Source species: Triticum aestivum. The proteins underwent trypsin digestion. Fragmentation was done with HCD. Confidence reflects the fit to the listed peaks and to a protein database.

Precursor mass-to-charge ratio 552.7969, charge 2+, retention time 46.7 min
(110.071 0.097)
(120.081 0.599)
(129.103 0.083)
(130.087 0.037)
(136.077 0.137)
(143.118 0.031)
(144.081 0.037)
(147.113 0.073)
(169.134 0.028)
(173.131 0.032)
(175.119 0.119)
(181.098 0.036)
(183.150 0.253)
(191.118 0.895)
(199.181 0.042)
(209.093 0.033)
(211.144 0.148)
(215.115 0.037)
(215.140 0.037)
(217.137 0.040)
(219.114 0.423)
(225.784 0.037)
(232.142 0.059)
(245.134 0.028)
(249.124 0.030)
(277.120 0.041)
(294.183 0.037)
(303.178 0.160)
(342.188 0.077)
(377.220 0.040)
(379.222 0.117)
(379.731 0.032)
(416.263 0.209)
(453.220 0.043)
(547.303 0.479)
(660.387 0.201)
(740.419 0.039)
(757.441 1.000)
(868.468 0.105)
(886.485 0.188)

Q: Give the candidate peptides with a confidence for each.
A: AFEPIMLAGR
Posterior probability: 99%

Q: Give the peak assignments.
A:
  120.08 immonium F
  175.12 y1
  183.15 int. PI-CO
  191.12 a2
  211.14 int. PI
  215.12 y2-NH3
  217.14 int. IM-CO
  219.11 b2
  232.14 y2
  245.13 int. IM
  249.12 int. FE-CO
  277.12 int. FE
  303.18 y3
  342.19 int. PIM
  379.22 y7++
  416.26 y4
  547.30 y5
  660.39 y6
  740.42 y7-NH3
  757.44 y7
  868.47 y8-H2O
  886.49 y8